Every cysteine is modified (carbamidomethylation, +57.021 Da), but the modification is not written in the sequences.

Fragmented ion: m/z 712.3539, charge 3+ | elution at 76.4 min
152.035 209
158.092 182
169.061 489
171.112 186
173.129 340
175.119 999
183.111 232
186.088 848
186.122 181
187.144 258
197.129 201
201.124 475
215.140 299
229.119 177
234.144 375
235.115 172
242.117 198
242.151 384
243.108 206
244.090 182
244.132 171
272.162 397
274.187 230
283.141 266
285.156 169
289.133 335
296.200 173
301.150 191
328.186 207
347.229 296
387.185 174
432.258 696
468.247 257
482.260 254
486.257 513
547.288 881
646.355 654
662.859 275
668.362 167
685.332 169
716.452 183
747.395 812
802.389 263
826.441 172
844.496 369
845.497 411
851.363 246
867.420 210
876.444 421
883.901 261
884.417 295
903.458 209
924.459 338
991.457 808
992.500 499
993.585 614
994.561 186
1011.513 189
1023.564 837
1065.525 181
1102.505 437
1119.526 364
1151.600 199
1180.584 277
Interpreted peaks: {"y1 +R": 175.119, "y2 +V": 274.187, "y4 +SA": 432.258, "y5 +D": 547.288, "y6 +V": 646.355, "y7 +T": 747.395, "y8 +E": 876.444, "y9 +D": 991.457, "y10 +Q": 1119.526, "b2 +VT": 201.124, "b8": 802.389, "b9 +T": 903.458, "y1-17": 158.092, "y10-17": 1102.505, "b2-18": 183.111, "b3-18": 296.200, "a2": 173.129}
Sequence: VTLQDTGSTLQDETVDSAVR
Estimated confidence: secure
Modifications: none; Elemental formula: C87H147N25O37; Explained intensity: 37%; Backbone bonds with an ion: 12 of 19; Protein match: Phenylalanine--tRNA ligase beta subunit (pheT, Q1LP75); Position in protein: 780-799; Protein's organism: Cupriavidus metallidurans; Precursor neutral mass: 2134.040 Da; Residues the ladder does not order: V1-T2, L3-S8, S17-A18

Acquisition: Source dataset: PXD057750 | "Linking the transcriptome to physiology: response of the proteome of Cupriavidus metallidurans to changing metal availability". This one is from Cupriavidus metallidurans CH34. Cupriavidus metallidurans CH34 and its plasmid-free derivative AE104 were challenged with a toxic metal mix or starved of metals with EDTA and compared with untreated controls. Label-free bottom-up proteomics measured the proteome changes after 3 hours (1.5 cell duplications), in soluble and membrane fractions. Experimental condition: medium: Tris-buffered mineral salt medium with sodium gluconate. Digestion: trypsin. The peptide ions were fragmented by HCD; the mass spectrometer was Orbitrap Exploris 480.